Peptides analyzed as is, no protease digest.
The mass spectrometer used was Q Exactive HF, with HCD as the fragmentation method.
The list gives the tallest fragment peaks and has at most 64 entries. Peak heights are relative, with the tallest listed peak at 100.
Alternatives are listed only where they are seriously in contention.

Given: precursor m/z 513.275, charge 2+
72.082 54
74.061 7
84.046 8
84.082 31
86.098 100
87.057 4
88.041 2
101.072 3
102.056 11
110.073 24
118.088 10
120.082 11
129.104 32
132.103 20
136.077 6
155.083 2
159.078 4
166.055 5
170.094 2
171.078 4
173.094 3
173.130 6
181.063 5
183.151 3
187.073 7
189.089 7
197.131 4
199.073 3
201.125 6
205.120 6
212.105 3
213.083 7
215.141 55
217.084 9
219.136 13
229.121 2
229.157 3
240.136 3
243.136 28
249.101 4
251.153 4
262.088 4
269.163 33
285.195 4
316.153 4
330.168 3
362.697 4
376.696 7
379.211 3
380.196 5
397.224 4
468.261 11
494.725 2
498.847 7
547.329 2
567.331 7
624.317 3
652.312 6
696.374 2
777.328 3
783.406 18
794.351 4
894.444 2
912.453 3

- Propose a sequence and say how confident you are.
    LESEVAQHL [0.99]

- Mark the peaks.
  72.082 (imm. V), 84.046 (imm. E-H2O), 86.098 (imm. L/I), 101.072 (imm. Q), 102.056 (imm. E), 110.073 (imm. H), 132.103 (y1), 189.089 (int ES-CO), 199.073 (int ES-H2O), 201.125 (int EV-CO), 215.141 (a2), 217.084 (int ES), 229.121 (int EV), 243.136 (b2), 251.153 (y2-H2O), 269.163 (y2), 316.153 (int SEV), 330.168 (b3), 379.211 (y3-H2O), 380.196 (y3-NH3), 397.224 (y3), 468.261 (y4), 567.331 (y5), 696.374 (y6), 783.406 (y7), 894.444 (b8), 912.453 (y8)

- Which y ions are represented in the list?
  y1, y2, y3, y4, y5, y6, y7 and y8.

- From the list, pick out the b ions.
  b2, b3 and b8.

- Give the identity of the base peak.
  The identity of the m/z 86.098 peak is imm. L/I: the immonium ion of leucine or isoleucine.

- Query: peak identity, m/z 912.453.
  Peak m/z 912.453 -> y8: the last 8 residues (ESEVAQHL), charge 1+.